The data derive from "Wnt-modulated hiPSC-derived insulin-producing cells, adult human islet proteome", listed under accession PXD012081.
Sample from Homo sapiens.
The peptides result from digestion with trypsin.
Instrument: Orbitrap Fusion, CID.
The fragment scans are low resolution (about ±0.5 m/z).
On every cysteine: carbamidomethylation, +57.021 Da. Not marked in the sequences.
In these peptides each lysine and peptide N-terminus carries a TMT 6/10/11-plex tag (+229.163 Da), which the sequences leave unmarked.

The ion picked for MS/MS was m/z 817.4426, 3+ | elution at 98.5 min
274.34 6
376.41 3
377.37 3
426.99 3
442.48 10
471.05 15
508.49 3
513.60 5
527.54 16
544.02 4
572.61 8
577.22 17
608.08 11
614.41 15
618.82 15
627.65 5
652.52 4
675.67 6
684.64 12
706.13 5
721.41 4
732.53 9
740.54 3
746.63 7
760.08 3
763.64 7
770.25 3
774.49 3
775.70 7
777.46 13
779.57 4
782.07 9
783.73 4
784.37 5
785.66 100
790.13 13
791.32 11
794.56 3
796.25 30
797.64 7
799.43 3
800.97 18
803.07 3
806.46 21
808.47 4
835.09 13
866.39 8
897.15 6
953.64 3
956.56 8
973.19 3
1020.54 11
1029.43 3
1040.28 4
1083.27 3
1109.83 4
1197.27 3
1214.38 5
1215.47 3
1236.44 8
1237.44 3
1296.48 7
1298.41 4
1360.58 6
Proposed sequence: LW(+15.99)AHVYAGAPVSSPEYTK
Estimated confidence: 0.65
Other possibilities: LWAH(+15.99)VYAGAPVSSPEYTK, probability 0.05
These differ only in where the modification sits.
Precursor neutral mass: 2449.306 Da
Explained peaks (first sequence):
| m/z | ion |
|---|---|
| 376.41 | y1 +K |
| 866.39 | y5 |
| 618.82 | y9^2 |
| 377.37 | b4^2 |
| 572.61 | b8^2 |
| 608.08 | b9^2 +A |
| 706.13 | b11^2 +PV |